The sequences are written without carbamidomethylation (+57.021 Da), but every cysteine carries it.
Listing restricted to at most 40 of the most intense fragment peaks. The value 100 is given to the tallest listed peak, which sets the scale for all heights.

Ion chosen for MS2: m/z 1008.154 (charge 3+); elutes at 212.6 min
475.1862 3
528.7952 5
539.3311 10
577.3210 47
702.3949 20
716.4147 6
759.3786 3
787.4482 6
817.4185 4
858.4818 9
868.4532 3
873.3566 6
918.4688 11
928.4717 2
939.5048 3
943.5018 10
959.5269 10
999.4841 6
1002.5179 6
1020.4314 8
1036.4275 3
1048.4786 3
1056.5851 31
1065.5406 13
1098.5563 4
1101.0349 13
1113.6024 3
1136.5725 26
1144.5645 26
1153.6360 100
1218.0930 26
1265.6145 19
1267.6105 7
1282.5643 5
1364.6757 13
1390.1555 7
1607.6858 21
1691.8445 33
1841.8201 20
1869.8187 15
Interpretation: LMDDLFSGCERPADYVPPTAASAVAAAAR (confidence 0.90)
Modified residues: only the fixed ones; Chemical formula: C130H204N36O43S2; Monoisotopic mass: 3021.4324 Da; Matched intensity: 60%; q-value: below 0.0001; Neutral mass: 3021.440 Da
Peak annotations: 716.4147 [y8+], 787.4482 [y9+], 858.4818 [y10+], 959.5269 [y11+], 1056.5851 [y12+], 528.7952 [y12++], 1153.6360 [y13+], 577.3210 [y13++], 1101.0349 [y22++], 1144.5645 [y23++], 1218.0930 [y24++], 475.1862 [b4+], 1607.6858 [b14+], 1869.8187 [b16+], 1841.8201 [a16+]
Further peaks fit a co-eluting peptide: SGDAAM[Oxidation]VNMEPSKPMVVEAFTDYPPLGR [z=3] - 539.3311 [y5+], 702.3949 [y6+], 817.4185 [y7+], 918.4688 [y8+], 1065.5406 [y9+], 1136.5725 [y10+], 1265.6145 [y11+], 1691.8445 [y15+]

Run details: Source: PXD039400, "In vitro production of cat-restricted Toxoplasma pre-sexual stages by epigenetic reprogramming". Species in the dataset: Homo sapiens and Toxoplasma gondii RH. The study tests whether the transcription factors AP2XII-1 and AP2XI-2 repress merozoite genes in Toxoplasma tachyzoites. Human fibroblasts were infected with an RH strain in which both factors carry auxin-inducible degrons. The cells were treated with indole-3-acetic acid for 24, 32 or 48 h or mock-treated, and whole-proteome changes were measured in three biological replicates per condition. The sample: strain: RH AP2XII-1 mAID / AP2XI-2 mAID; material: infected human foreskin fibroblast cells; genotype: AP2XII-1 and AP2XI-2 conditional double knockdown (auxin-inducible degron); treatment: indole-3-acetic acid (AP2 depletion); time: 48 h; medium: DMEM with 10% fetal bovine serum. Protein cleavage by trypsin. Acquisition instrument: Q Exactive HF.